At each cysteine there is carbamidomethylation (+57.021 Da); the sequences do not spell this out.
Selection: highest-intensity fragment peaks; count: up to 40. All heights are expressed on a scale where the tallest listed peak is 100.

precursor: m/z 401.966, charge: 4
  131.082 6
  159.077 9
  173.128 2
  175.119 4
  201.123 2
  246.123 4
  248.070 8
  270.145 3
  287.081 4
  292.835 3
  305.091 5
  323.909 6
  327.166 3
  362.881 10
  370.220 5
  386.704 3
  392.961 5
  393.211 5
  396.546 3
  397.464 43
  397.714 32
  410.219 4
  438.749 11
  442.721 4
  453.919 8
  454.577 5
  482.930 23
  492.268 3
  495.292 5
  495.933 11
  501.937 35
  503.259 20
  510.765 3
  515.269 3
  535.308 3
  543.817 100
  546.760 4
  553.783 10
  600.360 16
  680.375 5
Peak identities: y9^2 (543.82), prec-H2O^4 (397.46), y13^3 (501.94), prec-NH3^4 (397.71), y12^3 (482.93), y10^2 (600.36), y7^2 (438.75), y9^3 (362.88), b2 (159.08), SC internal (248.07), y11^3 (453.92), a2 (131.08), y11^2 (680.38), y6^2 (370.22), y8^2 (495.29), GSC internal (305.09), GSC-H2O internal (287.08), y1 (175.12), y7^3 (292.84), y9-NH3^2 (535.31), SL internal (201.12), SL-CO internal (173.13)
Peptide candidates:
- TGSCIPLHSLRAHR (prob. 99%)
Calculated monoisotopic mass: 1603.8365 Da
Share of listed intensity explained: 78%
Order taken from the database: S9-H13

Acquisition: Conditions of this sample: run type: standard. The fragmentation method was HCD. Source: synthetic peptides.